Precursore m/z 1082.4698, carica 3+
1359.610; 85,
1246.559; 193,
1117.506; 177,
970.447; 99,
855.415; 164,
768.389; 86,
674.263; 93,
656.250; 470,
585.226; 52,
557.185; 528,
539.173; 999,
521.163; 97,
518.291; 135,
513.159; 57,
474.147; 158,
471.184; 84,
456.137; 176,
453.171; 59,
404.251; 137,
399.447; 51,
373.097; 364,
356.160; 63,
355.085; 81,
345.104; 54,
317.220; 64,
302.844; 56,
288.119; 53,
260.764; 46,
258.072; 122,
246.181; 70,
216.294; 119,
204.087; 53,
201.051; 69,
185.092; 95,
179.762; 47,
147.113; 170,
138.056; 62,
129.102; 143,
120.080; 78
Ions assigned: {"y1": 147.113, "y2": 246.181, "y3": 317.220, "y4": 404.251, "y5": 518.291, "y7": 768.389, "y8": 855.415, "y9": 970.447, "y10": 1117.506, "y11": 1246.559, "b2": 201.051, "b3": 258.072, "b4": 373.097, "b5": 474.147, "b7": 674.263, "y1-H2O": 129.102, "b4-H2O": 355.085, "b5-H2O": 456.137, "b6-H2O": 557.185, "b7-H2O": 656.250, "a4": 345.104, "internal-PS": 185.092, "internal-SAE": 288.119, "internal-PSGND": 471.184, "F immonium": 120.080}
Putative IDs: {"[Formyl]-GDGDTTVIGGPSGNDGGNSAEIEFDSSYNSAVK": 0.40}
Observed mass: 3244.388 Da

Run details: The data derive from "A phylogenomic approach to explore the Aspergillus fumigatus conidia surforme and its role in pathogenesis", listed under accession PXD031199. Cleaved with trypsin. Recorded on Q Exactive HF.